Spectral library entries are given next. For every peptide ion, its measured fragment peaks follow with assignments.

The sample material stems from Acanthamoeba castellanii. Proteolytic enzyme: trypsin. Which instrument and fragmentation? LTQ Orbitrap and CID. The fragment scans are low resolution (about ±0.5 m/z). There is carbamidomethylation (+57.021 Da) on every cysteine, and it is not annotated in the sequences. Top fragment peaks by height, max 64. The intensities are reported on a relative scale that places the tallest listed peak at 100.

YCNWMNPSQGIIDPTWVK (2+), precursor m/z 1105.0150
(596.3 8%) [a4] (612.3 7%) [y5-H2O]
(630.4 44%) [y5] (631.5 14%) [y5 M+1]
(681.5 5%) (727.5 6%)
(728.4 12%) (745.5 45%) [y6]
(748.2 6%) (755.3 9%) [b5]
(756.3 6%) (824.5 8%)
(825.5 8%) (826.2 7%)
(836.4 7%) (852.3 22%) [b6-NH3]
(853.2 17%) (858.5 22%) [y7]
(859.5 9%) [y7 M+1] (869.4 21%) [b6]
(870.5 8%) [b6 M+1] (943.8 11%) [y16^2]
(984.6 12%) (1006.3 8%)
(1028.7 21%) [y9] (1029.7 15%) [y9 M+1]
(1051.4 7%) (1061.4 6%)
(1070.4 15%) (1088.1 11%)
(1164.5 11%) [b9-NH3] (1165.5 8%) [b9-NH3 M+1]
(1170.1 6%) (1181.6 7%) [b9]
(1182.5 6%) [b9 M+1] (1243.8 7%) [y11]
(1257.7 7%) (1291.6 9%)
(1292.3 7%) (1323.9 12%) [y12-NH3]
(1334.8 11%) (1335.8 7%)
(1340.8 82%) [y12] (1341.9 100%)
(1342.8 26%) (1351.7 12%) [b11]
(1352.6 12%) [b11 M+1] (1437.9 6%) [y13-NH3]
(1446.6 7%) [b12-H2O] (1447.6 8%) [b12-NH3]
(1448.8 15%) (1449.7 6%)
(1454.8 31%) [y13] (1455.9 30%) [y13 M+1]
(1464.9 19%) (1465.7 14%)
(1466.7 7%) (1563.7 7%)
(1579.7 24%) [b13] (1580.7 23%) [b13 M+1]
(1581.9 5%) (1585.9 11%) [y14]
(1586.8 15%) (1964.9 7%)
How sure: very high

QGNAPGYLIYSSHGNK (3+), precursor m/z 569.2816
(234.1 8%) (242.1 6%)
(283.0 10%) (284.1 3%)
(315.2 3%) (336.0 5%)
(354.2 11%) [b4-NH3] (355.2 6%)
(392.5 4%) (396.9 12%) [y7^2]
(449.8 4%) (453.6 8%) [y8^2]
(457.5 5%) (470.3 5%)
(494.9 5%) (497.9 4%)
(503.1 4%) (503.9 13%)
(507.7 8%) (509.7 6%)
(510.5 7%) (533.5 5%)
(542.4 6%) [y5] (544.1 4%)
(546.3 6%) (547.4 4%)
(548.3 5%) (551.0 16%)
(551.9 40%) (552.8 7%)
(555.1 4%) (557.9 25%)
(558.7 4%) (560.0 16%)
(561.0 26%) (563.6 16%) [parent-H2O^3]
(587.7 3%) (588.7 4%)
(620.1 12%) [y11^2] (629.4 11%) [y6]
(630.5 3%) [y6 M+1] (668.7 100%) [y12^2]
(669.6 17%) (670.4 10%)
(703.9 5%) [y13^2] (753.1 3%)
(760.9 8%) [y14^2] (761.6 7%)
(772.2 11%) (780.8 6%)
(783.5 12%) [b8-H2O] (784.5 8%)
(789.8 4%) (792.5 28%) [y7]
(793.4 8%) [y7 M+1] (895.5 12%)
(896.5 14%) [b9-H2O] (897.5 7%) [b9-H2O M+1]
(898.5 4%) (905.5 34%) [y8]
(906.5 9%) [y8 M+1] (925.5 3%)
(1006.6 16%) (1007.5 4%)
How sure: very high